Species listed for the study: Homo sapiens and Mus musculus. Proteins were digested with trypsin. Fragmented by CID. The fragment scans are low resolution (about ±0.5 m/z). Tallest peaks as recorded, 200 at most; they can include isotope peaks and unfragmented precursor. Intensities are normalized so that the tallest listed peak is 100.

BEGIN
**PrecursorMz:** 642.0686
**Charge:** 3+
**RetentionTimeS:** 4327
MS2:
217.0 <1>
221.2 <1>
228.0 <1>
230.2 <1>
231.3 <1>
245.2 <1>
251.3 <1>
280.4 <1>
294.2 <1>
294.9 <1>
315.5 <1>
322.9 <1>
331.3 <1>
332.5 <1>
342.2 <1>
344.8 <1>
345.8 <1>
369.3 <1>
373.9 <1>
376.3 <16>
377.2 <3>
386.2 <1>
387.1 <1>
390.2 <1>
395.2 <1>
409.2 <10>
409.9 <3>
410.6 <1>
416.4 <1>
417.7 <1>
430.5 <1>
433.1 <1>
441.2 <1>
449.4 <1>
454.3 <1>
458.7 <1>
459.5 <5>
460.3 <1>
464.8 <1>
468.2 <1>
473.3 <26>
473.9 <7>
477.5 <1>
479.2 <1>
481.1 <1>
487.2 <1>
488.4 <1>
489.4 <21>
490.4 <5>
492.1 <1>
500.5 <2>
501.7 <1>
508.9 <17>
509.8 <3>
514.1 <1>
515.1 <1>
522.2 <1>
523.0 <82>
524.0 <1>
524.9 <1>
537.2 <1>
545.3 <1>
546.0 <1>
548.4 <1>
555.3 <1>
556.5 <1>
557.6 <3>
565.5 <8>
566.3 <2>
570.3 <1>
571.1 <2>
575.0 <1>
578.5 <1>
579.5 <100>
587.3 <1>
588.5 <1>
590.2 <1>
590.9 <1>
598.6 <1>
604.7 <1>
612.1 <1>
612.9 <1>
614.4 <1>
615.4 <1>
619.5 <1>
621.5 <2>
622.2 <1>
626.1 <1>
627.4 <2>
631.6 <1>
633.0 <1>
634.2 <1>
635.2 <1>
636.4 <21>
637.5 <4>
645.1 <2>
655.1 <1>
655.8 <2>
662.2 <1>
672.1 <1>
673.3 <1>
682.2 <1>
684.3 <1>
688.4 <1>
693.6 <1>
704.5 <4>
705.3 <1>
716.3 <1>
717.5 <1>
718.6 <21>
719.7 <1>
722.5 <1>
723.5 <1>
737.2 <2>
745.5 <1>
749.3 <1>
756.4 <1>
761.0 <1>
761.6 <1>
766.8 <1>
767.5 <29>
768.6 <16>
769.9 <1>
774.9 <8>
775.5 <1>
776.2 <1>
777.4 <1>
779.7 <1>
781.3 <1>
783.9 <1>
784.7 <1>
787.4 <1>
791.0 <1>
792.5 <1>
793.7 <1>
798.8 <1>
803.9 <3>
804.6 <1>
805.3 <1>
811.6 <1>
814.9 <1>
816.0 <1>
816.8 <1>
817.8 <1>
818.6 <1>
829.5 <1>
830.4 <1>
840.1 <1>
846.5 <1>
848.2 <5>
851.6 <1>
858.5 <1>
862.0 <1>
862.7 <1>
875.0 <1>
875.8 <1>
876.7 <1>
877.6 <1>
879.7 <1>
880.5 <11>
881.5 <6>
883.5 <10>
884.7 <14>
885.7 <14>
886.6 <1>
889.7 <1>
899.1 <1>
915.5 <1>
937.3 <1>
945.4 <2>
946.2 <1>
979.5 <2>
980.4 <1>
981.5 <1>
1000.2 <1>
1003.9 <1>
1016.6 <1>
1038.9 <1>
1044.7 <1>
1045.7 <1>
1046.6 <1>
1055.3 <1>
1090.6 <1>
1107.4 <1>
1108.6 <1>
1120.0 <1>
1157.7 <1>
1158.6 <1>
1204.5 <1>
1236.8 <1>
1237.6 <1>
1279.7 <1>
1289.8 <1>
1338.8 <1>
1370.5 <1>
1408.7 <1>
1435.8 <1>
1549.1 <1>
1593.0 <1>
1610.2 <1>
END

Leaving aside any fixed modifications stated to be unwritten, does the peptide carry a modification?
Yes, namely a TMT 6/10/11-plex tag on the N-terminus, a TMT 6/10/11-plex tag on K1 and a TMT 6/10/11-plex tag on K10.

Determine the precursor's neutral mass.
Evaluating 3 × (m/z − 1.00728) gives 1923.184 Da.

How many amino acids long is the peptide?
A total of 10 residues.

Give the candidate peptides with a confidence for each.
[TMT6plex]-K[TMT6plex]TEQVIMFLK[TMT6plex] - 99%

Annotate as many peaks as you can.
376.3 = y1 | 489.4 = y2 | 636.4 = y3 | 767.5 = y4 | 880.5 = y5 | 979.5 = y6 | 409.2 = b3^2 | 945.4 = b4 | 473.3 = b4^2 | 523.0 = b5^2 | 579.5 = b6^2 | 645.1 = b7^2 | 718.6 = b8^2 | 774.9 = b9^2 | 377.2 = y1 13C | 637.5 = y3 13C | 768.6 = y4 13C | 881.5 = y5 13C | 946.2 = b4 13C | 980.4 = y6 13C

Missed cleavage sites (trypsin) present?
missed=1; after K1.

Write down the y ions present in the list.
y1, y2, y3, y4, y5 and y6.

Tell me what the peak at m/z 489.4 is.
m/z 489.4: y2, the last 2 residues (LK), charge 1+.

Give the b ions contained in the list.
b3, b4, b5, b6, b7, b8 and b9.